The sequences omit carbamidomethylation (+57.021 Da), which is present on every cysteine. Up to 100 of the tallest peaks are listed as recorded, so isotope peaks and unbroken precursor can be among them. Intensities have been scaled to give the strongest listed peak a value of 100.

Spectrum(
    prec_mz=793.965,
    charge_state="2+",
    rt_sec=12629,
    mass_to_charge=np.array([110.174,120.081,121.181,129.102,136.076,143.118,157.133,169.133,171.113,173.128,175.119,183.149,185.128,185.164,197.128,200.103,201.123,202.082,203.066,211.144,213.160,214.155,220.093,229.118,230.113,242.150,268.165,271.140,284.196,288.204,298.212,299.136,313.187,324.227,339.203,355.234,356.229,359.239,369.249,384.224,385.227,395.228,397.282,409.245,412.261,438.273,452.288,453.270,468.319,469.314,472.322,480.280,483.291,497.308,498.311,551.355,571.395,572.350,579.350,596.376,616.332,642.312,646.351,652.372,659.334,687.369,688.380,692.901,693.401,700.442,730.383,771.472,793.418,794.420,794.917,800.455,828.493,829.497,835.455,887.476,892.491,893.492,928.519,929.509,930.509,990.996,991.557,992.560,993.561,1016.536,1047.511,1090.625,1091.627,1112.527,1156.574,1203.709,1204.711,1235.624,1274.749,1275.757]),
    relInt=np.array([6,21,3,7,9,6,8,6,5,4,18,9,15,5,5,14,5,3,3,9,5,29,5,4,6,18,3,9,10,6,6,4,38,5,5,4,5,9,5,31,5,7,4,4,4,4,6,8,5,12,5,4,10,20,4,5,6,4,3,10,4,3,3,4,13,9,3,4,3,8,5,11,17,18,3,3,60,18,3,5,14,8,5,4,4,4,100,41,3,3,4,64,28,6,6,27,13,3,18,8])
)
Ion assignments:
175.119  y1 +R
288.204  y2 +I
359.239  y3 +A
472.322  y4 +L
571.395  y5 +V
771.472  y7 +AE
828.493  y8 +G
991.557  y9 +Y
1090.625  y10 +V
1203.709  y11 +L
1274.749  y12 +A
185.128  b2 +LA
313.187  b3 +Q
384.224  b4 +A
497.308  b5 +L
596.376  b6 +V
1016.536  b10
692.901  y13-H2O++
480.280  b5-NH3
579.350  b6-NH3
157.133  a2
356.229  a4
469.314  a5
185.164  int LV-CO
200.103  int AQ
201.123  int EV-CO
213.160  int LV
229.118  int EV
271.140  int AQA
284.196  int ALV
298.212  int LAI
397.282  int VLAI
136.076  immonium Y
385.227  b4 isotope
498.311  b5 isotope
693.401  y13-H2O++ isotope
829.497  y8 isotope
992.560  y9 isotope
993.561  y9 2nd isotope
1091.627  y10 isotope
1204.711  y11 isotope
1275.757  y12 isotope
Ranking:
1) LAQALVYGAEVLAIR (0.99)
Mods: none | Intensity explained: 63% | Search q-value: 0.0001 | Precursor neutral mass: 1585.915 Da | Residues whose order the peaks leave open: L1-A2, A9-E10

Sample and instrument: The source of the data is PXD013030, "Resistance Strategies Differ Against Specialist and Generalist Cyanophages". Conditions of this sample: organism: Synechococcus; treatment: cyanophage infection. Protein digestion was performed with trypsin. For these measurements the instrument was Q Exactive and fragmentation was done by HCD.